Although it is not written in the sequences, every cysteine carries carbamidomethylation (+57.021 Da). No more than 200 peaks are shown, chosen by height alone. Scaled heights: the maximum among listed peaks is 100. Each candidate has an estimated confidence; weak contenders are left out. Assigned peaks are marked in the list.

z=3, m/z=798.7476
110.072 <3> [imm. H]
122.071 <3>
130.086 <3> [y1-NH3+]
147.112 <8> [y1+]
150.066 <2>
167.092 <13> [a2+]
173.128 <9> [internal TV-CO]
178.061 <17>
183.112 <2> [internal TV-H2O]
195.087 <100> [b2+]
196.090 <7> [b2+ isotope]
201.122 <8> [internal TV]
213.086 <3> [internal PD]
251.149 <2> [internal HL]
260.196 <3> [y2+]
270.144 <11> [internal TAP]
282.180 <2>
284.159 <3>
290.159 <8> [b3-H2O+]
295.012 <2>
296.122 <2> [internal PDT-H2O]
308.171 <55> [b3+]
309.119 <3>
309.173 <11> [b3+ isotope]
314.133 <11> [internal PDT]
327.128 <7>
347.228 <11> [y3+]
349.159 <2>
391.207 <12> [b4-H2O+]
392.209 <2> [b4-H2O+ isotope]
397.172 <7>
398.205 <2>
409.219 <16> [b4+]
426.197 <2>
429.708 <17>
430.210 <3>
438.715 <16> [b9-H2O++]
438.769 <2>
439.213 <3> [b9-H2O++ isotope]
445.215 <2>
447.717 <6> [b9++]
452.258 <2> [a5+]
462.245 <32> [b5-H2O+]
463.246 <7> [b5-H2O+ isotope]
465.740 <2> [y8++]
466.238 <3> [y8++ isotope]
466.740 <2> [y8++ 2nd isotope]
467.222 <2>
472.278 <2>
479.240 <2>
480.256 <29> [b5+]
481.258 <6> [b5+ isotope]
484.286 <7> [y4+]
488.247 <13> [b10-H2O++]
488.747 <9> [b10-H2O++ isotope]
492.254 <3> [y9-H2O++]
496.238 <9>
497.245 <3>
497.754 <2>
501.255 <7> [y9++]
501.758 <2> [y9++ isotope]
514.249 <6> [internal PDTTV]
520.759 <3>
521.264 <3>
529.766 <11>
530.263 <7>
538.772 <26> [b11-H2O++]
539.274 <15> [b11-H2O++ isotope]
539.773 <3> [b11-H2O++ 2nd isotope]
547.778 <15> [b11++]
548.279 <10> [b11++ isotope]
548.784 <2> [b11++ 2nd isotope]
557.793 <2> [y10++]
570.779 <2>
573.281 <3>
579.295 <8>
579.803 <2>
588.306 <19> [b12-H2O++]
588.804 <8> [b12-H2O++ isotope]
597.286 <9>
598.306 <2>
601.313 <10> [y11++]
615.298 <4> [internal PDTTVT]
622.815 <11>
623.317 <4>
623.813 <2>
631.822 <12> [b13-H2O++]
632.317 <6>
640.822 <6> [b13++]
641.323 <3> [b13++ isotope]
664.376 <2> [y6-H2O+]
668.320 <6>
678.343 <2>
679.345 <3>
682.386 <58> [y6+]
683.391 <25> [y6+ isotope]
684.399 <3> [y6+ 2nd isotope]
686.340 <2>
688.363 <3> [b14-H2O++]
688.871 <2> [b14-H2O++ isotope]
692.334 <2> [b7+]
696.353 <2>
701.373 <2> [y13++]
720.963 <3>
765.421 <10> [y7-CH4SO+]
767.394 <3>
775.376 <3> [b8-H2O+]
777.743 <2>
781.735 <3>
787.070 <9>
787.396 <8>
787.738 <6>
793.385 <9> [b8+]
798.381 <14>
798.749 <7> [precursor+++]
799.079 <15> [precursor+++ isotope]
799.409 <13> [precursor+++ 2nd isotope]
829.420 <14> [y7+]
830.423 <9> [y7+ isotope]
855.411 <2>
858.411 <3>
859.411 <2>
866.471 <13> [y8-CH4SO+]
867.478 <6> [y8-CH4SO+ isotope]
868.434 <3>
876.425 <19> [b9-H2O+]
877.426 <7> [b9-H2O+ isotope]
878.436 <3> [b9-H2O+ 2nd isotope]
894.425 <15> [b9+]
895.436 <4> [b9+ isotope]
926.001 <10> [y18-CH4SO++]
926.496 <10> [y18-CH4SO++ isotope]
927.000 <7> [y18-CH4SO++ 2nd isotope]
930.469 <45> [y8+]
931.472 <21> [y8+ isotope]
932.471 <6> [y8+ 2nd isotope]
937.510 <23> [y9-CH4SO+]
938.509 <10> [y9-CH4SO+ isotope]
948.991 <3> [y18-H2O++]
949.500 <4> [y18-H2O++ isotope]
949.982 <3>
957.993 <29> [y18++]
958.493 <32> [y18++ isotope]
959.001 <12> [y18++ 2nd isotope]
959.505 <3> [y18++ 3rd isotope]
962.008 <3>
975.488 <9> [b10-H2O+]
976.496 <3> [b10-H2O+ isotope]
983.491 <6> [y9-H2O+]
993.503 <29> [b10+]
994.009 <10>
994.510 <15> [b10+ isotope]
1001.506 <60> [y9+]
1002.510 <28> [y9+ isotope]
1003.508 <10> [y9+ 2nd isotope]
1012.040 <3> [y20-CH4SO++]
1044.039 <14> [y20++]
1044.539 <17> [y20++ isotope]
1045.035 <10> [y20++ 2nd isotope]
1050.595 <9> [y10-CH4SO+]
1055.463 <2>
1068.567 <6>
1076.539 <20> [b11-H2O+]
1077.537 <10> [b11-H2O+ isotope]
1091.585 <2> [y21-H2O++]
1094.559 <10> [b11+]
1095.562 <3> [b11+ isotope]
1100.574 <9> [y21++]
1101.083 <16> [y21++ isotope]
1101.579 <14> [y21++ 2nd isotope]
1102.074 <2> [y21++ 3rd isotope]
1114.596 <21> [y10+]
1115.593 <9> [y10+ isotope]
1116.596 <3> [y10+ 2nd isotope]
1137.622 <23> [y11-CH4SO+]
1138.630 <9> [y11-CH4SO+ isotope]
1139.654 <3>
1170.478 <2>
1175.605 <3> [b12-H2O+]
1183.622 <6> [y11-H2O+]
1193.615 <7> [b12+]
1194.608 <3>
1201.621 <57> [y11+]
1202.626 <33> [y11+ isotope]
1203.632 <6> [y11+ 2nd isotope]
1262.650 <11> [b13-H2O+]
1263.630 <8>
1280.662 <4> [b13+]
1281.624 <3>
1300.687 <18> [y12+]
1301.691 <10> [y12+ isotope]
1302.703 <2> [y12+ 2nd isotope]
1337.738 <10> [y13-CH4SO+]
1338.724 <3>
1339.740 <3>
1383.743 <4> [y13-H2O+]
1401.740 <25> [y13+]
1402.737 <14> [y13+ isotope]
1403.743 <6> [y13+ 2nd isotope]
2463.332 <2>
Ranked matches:
- GHLTAPDTTVTVSIATM(ox)PTHSIK, very high
Mods: oxidation on M17 | Elemental formula: C103H172N28O35S | Monoisotopic mass: 2393.2261 Da | Precursor error: -2.1 ppm | Intensity explained: 85% | Bond coverage: 19 of 22 | Species: Homo sapiens | Neutral mass: 2393.221 Da | Residues whose order the peaks leave open: G1-H2, P6-D7, P18-T19

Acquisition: The sample was prepared from Homo sapiens. Protein cleavage by trypsin. Fragment ions were generated by HCD.